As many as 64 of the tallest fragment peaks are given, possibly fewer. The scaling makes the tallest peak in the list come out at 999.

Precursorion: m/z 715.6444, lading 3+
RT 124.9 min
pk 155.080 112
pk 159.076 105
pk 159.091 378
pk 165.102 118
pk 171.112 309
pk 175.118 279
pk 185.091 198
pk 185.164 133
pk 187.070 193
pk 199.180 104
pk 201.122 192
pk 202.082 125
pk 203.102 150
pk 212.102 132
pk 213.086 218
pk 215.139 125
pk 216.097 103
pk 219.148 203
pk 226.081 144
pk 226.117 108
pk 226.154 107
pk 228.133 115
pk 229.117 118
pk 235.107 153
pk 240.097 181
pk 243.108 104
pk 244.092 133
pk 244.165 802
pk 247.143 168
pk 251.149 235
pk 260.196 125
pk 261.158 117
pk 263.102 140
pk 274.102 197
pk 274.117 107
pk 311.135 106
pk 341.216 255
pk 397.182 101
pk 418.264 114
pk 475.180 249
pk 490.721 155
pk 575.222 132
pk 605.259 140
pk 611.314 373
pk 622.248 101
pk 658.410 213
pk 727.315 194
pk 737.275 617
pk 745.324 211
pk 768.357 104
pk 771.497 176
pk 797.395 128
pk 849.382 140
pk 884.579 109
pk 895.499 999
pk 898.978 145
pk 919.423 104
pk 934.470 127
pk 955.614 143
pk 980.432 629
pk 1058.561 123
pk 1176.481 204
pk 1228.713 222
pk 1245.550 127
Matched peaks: 244.165 = y2 | 980.432 = y8 | 737.275 = PDFDFD internal | 475.180 = PDFD internal | 745.324 = b7 | 274.102 = SGE internal | 727.315 = b7-H2O | 240.097 = b2-NH3 | 490.721 = y8(2+) | 575.222 = b5 | 226.154 = y2-H2O | 311.135 = b3-NH3 | 768.357 = y6 | 622.248 = PDFDF internal | 397.182 = b4-H2O
Leading candidate: QQASC[Carbamidomethyl]LGFSGEPDFDFDPK (90%)
Modifications: carbamidomethylation on C5 | Intensity explained: 31% | Backbone bonds with an ion: 5 of 18 | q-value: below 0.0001 | From protein: Uncharacterized LOC115580777 (LOC115580779, A0A671W0E8) | Protein positions: 182-200 | Organism: Sparus aurata | Neutral mass: 2143.911 Da | Order taken from the database: Q1-C5, L6-G7, F8-E11, P12-D13, F14-D17, P18-K19

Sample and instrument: Taxonomy: Sparus aurata. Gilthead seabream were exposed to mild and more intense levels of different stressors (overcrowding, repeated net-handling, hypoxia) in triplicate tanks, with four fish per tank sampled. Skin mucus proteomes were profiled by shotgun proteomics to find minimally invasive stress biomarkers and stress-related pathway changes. Peptides were generated by digestion with trypsin. The measurements were made on Q Exactive.